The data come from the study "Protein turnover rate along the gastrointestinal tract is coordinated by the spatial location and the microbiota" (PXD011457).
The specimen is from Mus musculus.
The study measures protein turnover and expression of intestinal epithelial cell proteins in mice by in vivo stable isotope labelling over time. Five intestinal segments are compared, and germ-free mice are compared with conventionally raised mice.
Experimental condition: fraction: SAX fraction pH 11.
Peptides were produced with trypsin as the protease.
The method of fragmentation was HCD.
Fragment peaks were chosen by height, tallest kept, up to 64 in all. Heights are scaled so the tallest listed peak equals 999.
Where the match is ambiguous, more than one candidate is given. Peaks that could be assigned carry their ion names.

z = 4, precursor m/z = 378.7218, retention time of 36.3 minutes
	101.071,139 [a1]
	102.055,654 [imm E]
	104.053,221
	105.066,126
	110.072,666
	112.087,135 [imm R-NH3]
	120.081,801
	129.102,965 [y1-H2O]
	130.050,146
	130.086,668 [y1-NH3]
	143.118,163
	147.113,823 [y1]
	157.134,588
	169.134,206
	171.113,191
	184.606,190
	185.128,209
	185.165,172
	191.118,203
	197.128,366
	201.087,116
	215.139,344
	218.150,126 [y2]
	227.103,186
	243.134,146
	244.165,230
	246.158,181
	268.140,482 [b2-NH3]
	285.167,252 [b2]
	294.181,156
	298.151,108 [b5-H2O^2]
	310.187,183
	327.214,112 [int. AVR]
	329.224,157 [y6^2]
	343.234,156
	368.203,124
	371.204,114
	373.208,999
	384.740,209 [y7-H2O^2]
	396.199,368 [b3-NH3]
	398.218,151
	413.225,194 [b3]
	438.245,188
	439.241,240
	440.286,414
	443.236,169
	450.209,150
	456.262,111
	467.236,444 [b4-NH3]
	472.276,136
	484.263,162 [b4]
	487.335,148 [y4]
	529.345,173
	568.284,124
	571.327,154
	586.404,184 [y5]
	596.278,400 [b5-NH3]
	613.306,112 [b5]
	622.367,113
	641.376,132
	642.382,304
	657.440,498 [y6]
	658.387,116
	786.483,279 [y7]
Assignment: QRQAELEAVRLAK, secure, 99%
PTMs: none
Chemical formula: C64H114N22O20
Monoisotopic mass: 1510.8580 Da
Precursor error: +0.1 ppm
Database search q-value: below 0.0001
Organism: Mus musculus
Neutral mass: 1510.858 Da
Residues whose order the peaks leave open: Q1-R2, R10-L11